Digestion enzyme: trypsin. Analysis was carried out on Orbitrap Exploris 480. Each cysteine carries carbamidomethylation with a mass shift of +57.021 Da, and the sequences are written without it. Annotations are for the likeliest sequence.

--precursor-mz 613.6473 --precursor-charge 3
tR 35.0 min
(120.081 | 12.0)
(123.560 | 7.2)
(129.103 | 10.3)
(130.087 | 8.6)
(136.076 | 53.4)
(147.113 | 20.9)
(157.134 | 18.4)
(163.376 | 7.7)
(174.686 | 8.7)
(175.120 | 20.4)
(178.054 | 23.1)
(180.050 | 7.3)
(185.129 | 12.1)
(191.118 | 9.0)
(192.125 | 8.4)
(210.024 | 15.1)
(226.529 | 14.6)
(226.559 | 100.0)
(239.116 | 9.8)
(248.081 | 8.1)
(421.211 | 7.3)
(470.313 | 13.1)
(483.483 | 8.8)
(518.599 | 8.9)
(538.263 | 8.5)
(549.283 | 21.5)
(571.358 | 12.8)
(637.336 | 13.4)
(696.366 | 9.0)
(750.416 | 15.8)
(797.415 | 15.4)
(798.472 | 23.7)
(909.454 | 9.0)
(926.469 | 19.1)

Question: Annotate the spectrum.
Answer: 129.10 [y1-H2O] | 130.09 [y1-NH3] | 136.08 [imm(Y)] | 147.11 [y1] | 157.13 [a2] | 185.13 [b2] | 538.26 [b5] | 637.34 [b6] | 696.37 [y5] | 750.42 [b7] | 797.42 [y6] | 926.47 [y7]

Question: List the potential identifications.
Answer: ALTHDVLYETYRTEK (very high, 99%)